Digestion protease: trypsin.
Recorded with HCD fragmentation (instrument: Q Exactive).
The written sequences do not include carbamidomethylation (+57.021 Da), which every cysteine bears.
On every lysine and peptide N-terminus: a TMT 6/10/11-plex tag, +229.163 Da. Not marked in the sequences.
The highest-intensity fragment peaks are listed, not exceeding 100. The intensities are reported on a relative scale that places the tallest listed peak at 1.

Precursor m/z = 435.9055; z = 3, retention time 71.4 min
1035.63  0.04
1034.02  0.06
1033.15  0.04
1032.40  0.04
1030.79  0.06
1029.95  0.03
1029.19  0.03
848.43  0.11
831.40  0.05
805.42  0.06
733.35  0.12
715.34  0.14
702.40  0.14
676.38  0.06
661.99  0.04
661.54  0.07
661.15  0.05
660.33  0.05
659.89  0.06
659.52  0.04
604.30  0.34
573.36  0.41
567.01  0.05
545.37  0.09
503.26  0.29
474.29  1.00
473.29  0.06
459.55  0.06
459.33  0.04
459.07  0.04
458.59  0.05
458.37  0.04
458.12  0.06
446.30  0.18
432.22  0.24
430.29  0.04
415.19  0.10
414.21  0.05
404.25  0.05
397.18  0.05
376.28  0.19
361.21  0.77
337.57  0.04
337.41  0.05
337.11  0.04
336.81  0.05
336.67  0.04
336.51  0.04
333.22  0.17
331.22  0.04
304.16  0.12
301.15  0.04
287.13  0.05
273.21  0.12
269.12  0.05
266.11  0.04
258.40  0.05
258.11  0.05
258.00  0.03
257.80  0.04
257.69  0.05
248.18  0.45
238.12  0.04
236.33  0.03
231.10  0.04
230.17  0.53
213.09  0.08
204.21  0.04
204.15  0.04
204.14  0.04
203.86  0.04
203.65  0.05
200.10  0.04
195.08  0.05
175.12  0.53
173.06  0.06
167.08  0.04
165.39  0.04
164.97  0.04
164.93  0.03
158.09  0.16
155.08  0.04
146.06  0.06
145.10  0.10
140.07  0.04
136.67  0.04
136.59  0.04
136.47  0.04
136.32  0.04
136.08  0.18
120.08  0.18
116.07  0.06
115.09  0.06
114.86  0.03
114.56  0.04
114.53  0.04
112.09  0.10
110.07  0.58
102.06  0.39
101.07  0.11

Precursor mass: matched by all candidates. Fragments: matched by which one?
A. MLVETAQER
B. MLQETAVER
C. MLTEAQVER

Candidate A, MLVETAQER. The b and y ion matches total 10 for A, 4 for B and 4 for C.

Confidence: 99%
Matched peaks:
mz,ion
101.07,imm. Q
102.06,imm. E
112.09,imm. R-NH3
158.09,y1-NH3
175.12,y1
200.10,int. AQ
213.09,int. ET-H2O
230.17,cleaved tag
231.10,int. ET
258.11,int. QE
287.13,y2-NH3
301.15,int. TAQ
304.16,y2
333.22,a1
361.21,b1
414.21,y3-H2O
415.19,y3-NH3
432.22,y3
446.30,a2
474.29,b2
503.26,y4
545.37,a3
573.36,b3
604.30,y5
702.40,b4
715.34,y6-H2O
733.35,y6